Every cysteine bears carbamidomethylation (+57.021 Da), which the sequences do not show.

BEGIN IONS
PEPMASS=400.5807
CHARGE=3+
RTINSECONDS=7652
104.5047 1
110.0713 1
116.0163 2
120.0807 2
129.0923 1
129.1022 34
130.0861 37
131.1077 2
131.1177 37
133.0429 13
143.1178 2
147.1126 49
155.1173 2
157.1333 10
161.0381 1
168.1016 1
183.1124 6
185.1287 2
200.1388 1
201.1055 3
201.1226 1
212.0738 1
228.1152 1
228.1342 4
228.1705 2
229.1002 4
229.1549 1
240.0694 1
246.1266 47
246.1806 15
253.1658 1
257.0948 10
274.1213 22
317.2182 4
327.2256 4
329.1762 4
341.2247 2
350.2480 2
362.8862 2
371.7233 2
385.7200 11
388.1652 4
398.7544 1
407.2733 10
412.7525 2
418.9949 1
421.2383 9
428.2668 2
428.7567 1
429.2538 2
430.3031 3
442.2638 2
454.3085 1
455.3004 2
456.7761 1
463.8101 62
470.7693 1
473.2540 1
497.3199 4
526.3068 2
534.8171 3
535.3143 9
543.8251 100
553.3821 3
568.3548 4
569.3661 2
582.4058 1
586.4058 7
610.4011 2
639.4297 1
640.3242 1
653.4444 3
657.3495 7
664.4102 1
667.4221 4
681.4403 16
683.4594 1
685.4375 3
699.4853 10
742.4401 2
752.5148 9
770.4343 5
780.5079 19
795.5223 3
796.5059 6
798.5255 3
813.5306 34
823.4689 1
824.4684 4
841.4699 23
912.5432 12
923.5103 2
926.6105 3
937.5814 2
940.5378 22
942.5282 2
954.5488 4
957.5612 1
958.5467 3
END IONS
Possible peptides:
  LCLNIRLAVK (99%)
Calculated monoisotopic mass: 1198.7220 Da | Error: -1.4 ppm | Backbone bonds with an ion: 9 of 9 | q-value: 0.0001 | Precursor neutral mass: 1198.720 Da
Peak identities: 147.1126 = y1+, 246.1806 = y2+, 317.2182 = y3+, 430.3031 = y4+, 586.4058 = y5+, 699.4853 = y6+, 350.2480 = y6++, 813.5306 = y7+, 407.2733 = y7++, 926.6105 = y8+, 463.8101 = y8++, 543.8251 = y9++, 362.8862 = y9+++, 274.1213 = b2+, 770.4343 = b6+, 385.7200 = b6++, 442.2638 = b7++, 954.5488 = b8+, 129.1022 = y1-H2O+, 130.0861 = y1-NH3+, 228.1705 = y2-H2O+, 229.1549 = y2-NH3+, 796.5059 = y7-NH3+, 398.7544 = y7-NH3++, 455.3004 = y8-NH3++, 535.3143 = y9-NH3++, 246.1266 = a2+, 742.4401 = a6+, 157.1333 = int. LA-CO, 185.1287 = int. LA, 200.1388 = int. LN-CO, 228.1342 = int. LN, 388.1652 = int. CLN, 497.3199 = int. LNIR, 133.0429 = imm(C(cam))

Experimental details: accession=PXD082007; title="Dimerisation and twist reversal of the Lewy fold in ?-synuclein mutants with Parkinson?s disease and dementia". The sample analysed here came from Homo sapiens. Sample details: material: brain; extract: sarkosyl-insoluble fraction; method: label-free LC-MS/MS, Q Exactive Plus. Proteins were proteolysed with trypsin. Fragmented by HCD.